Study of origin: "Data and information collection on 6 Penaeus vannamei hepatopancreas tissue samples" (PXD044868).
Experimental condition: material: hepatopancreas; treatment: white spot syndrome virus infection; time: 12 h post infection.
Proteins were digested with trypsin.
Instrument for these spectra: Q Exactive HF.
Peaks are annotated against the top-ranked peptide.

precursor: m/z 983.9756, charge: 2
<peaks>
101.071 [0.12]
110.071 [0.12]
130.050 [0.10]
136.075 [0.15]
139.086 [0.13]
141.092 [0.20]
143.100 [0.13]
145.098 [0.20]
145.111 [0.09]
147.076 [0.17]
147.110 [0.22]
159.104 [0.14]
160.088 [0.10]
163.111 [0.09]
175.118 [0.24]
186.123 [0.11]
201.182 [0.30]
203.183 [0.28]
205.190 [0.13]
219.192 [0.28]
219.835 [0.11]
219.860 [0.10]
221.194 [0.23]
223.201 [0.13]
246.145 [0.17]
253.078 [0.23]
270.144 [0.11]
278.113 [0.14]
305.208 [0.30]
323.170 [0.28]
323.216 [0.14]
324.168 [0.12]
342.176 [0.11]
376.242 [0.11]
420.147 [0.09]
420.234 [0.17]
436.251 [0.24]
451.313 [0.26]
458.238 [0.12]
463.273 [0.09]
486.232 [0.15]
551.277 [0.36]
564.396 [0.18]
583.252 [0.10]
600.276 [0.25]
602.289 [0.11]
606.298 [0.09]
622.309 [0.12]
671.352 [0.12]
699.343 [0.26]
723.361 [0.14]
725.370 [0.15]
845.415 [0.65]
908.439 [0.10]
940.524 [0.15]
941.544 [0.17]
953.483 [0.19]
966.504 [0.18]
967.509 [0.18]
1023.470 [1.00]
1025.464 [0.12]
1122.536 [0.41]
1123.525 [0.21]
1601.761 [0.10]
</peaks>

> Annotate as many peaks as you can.
imm. Q	101.071
y1-NH3	130.050
imm. Y	136.075
y1	147.076
y2	246.145
PPQ internal	323.170
y3-H2O	342.176
b1	436.251
PPQY internal	486.232
b2	551.277
PPQYN internal	600.276
PQYNV internal	602.289
b3	622.309
PPQYNV internal	699.343
b4	723.361
y7	845.415
b6	908.439
b7	1023.470
b8	1122.536

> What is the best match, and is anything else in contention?
[iTRAQ8plex]-MDATANDVPPQYNVQ
ID confidence: high

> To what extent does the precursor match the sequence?
The error is -2.2 ppm relative to the theoretical m/z of 983.9777.

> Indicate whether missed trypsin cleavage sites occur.
No, none.

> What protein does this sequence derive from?
Protein disulfide-isomerase (C7M84_004883, A0A423TJ95), residues 416 to 430.